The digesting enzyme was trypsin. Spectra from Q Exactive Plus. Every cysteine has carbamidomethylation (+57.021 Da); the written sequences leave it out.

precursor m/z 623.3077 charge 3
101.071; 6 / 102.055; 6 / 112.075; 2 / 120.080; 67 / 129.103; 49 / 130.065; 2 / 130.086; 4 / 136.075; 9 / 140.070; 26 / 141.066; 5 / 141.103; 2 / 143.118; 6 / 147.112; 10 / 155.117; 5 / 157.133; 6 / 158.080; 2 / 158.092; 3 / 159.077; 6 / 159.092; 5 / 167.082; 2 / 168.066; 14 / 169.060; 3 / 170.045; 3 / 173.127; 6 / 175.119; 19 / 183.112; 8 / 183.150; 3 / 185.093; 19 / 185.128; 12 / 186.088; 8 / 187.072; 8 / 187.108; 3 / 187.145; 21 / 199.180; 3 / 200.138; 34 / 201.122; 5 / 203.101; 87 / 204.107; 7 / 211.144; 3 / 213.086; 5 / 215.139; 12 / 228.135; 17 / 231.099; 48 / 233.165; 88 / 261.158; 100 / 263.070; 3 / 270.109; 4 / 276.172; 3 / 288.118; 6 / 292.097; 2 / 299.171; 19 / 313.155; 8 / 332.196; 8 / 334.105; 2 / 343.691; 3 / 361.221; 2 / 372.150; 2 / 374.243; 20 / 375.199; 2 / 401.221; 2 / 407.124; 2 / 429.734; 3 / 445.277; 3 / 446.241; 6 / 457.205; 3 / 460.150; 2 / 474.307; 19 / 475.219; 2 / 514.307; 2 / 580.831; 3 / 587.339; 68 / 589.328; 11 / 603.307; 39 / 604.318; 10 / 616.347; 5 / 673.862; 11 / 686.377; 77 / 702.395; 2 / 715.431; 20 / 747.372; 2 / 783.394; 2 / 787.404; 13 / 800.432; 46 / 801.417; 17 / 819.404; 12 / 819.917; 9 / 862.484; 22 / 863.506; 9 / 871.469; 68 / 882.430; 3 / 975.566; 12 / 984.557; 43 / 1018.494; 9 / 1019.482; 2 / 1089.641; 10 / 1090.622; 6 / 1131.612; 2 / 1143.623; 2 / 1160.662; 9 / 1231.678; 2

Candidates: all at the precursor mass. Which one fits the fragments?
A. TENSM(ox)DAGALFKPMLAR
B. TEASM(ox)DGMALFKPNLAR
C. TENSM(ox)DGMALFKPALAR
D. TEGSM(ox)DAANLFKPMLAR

D, TEGSM(ox)DAANLFKPMLAR.

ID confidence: near certain
Ion assignments: 102.055 is immonium E; 120.080 is immonium F; 158.092 is y1-NH3; 175.119 is y1; 203.101 is a2; 204.107 is a2 13C; 213.086 is b2-H2O; 231.099 is b2; 270.109 is b3-H2O; 288.118 is b3; 292.097 is internal-GSM(ox); 299.171 is internal-ANL; 334.105 is internal-M(ox)DA; 372.150 is internal-DAAN; 375.199 is internal-NLF; 407.124 is internal-GSM(ox)D; 446.241 is internal-ANLF; 580.831 is y10^2+; 587.339 is y5; 616.347 is y11^2+; 673.862 is y12^2+; 715.431 is y6; 747.372 is y13^2+; 787.404 is y15-CH4SO^2+; 819.404 is y15^2+; 862.484 is y7; 975.566 is y8; 1089.641 is y9; 1143.623 is y10-NH3; 1160.662 is y10; 1231.678 is y11